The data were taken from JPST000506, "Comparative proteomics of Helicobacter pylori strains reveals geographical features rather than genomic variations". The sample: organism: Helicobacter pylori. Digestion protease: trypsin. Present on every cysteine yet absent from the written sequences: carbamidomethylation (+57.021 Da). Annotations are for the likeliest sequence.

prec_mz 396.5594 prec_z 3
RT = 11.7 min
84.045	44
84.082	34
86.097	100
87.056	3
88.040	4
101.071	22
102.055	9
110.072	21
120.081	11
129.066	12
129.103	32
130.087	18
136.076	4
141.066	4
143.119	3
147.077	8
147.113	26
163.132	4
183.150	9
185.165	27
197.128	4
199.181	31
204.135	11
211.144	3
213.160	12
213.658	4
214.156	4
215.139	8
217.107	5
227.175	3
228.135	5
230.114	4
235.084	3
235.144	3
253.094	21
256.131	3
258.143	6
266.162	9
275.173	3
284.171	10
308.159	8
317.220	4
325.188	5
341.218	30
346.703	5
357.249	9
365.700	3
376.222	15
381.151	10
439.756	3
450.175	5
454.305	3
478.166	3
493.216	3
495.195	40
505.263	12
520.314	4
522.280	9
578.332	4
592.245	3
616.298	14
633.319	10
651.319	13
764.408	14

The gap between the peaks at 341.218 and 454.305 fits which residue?
Measured gap 113.087 versus residue mass 113.084: a match to leucine or isoleucine (L/I).

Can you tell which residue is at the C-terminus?
Lysine (K)

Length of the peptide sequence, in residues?
Its length is 10 residues.

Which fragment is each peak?
147.11 = y1; 275.17 = y2; 376.22 = y3; 505.26 = y4; 633.32 = y5; 213.16 = b2; 341.22 = b3; 454.31 = b4; 129.10 = y1-H2O; 130.09 = y1-NH3; 258.14 = y2-NH3; 616.30 = y5-NH3; 308.16 = y5-H2O++; 185.17 = a2; 84.05 = E-H2O immonium; 84.08 = K-NH3 immonium; 86.10 = L/I immonium; 101.07 = Q immonium; 102.06 = E immonium

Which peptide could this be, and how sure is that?
LVQITQETQK (confidence 99%)
Likely interfering peptide: DHQNPLILETHHK (4+), giving 253.09 = b2; 284.17 = y2; 381.15 = b3; 495.20 = b4; 522.28 = y4; 592.25 = b5; 651.32 = y5; 764.41 = y6